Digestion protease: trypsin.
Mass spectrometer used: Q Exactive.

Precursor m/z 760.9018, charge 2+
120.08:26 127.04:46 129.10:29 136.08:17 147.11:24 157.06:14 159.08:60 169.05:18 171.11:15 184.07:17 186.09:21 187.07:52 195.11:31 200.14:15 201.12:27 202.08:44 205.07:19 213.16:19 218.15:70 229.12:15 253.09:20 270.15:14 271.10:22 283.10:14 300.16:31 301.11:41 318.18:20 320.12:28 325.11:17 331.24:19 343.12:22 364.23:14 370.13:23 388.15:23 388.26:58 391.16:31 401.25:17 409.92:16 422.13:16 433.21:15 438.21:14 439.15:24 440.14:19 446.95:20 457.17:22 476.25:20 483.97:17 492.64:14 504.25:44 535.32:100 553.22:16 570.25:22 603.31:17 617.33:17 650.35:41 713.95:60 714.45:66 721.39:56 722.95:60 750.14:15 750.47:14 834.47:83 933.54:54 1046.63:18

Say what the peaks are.
535.32 = y5, 834.47 = y8, 218.15 = y2, 159.08 = a2, 388.26 = y4, 721.39 = y7, 933.54 = y9, 202.08 = NS internal, 650.35 = y6, 301.11 = b3, 300.16 = LAD internal, 391.16 = ADFG internal, 129.10 = y1-H2O, 320.12 = DFG internal, 201.12 = y2-NH3, 120.08 = F immonium, 147.11 = y1, 370.13 = b4-H2O, 388.15 = b4, 457.17 = b5-H2O, 570.25 = b6-H2O, 186.09 = AN internal, 318.18 = FGI internal, 213.16 = LV internal, 331.24 = y3, 1046.63 = y10, 184.07 = NS-H2O internal, 200.14 = y2-H2O, 433.21 = DFGI internal, 171.11 = GI internal, 283.10 = b3-H2O

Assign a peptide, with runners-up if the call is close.
DANSSLVLADFGIAK, high

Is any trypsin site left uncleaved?
The peptide contains none.

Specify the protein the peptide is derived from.
calcium/calmodulin-dependent protein kinase (AA0117_g6947, A0A4Q4NFL6, Alternaria alternata), residues 154 to 168; it is shared, with other genes numbering 1.

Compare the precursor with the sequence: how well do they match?
The error is +0.5 ppm, given a calculated m/z of 760.9014.

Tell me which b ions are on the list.
b3 and b4.